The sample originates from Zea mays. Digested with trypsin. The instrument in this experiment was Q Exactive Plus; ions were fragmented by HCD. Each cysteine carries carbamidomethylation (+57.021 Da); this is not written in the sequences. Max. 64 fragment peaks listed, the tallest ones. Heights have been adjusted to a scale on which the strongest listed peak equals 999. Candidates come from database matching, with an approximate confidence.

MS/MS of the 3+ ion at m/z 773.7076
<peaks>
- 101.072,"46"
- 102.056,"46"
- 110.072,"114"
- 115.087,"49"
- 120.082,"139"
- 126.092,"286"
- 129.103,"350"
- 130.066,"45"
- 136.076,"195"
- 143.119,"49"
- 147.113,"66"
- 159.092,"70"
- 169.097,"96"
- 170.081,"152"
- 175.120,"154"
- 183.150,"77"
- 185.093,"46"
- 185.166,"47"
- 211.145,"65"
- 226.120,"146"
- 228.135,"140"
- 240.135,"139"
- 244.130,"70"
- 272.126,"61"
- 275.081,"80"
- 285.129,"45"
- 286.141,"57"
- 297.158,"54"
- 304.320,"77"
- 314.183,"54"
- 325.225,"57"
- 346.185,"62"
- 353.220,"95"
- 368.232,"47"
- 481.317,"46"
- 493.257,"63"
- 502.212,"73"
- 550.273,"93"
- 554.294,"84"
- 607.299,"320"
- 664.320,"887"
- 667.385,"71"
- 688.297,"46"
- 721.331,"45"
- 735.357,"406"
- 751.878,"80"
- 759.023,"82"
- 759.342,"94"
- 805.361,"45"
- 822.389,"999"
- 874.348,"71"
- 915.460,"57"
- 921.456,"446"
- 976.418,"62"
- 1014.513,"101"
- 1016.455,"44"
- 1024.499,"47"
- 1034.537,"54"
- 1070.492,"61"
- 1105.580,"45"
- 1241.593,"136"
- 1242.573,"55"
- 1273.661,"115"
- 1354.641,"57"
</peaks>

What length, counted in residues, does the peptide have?
23 residues in total.

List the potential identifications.
GK[Malonyl]NCWADKPAAIVSAGGGFGGGR
How sure: highly likely
Other contenders: none in contention

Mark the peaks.
ion	m/z
y1	175.120
y4	346.185
y5	493.257
y6	550.273
y7	607.299
y8	664.320
y9	735.357
y10	822.389
y11	921.456
y12	1034.537
y13	1105.580
y15	1273.661
y21++	1024.499
b2	272.126
y10-NH3	805.361
a2	244.130
internal PA	169.097
internal PAA	240.135
internal NC	275.081
internal PAAI	353.220
internal KPAA	368.232
imm F	120.082
imm W	159.092

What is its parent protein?
NAD(P)H dehydrogenase (quinone) (B6T653), residues 114 to 136 (shared; other genes: 1).

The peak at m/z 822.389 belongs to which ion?
The annotation at m/z 822.389 is y10, which stands for the last 10 residues (SAGGGFGGGR), charge 1+.